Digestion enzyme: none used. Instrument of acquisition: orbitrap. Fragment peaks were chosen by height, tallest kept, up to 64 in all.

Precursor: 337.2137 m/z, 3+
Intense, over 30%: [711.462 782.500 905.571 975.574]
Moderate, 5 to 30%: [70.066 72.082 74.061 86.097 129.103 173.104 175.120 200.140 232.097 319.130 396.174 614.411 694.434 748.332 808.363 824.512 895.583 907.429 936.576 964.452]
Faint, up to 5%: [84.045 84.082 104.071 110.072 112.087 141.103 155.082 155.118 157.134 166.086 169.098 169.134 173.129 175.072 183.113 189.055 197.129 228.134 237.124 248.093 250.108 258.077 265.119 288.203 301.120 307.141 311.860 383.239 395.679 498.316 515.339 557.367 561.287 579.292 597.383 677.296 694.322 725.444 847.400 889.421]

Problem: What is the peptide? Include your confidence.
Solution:
  NLAPVARLR | 99%

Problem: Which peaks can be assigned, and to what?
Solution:
175.120 y1
288.203 y2
515.339 y4
614.411 y5
711.462 y6
782.500 y7
895.583 y8
228.134 b2
498.316 y4-NH3
597.383 y5-NH3
694.434 y6-NH3
383.239 y7-NH3++
200.140 a2
141.103 AP-CO internal
169.098 AP internal
169.134 PV-CO internal
197.129 PV internal
70.066 imm(P)
72.082 imm(V)
86.097 imm(L/I)
112.087 imm(R-NH3)

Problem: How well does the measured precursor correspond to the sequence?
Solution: The m/z should be 337.2137 in theory, so the error is 0.0 ppm.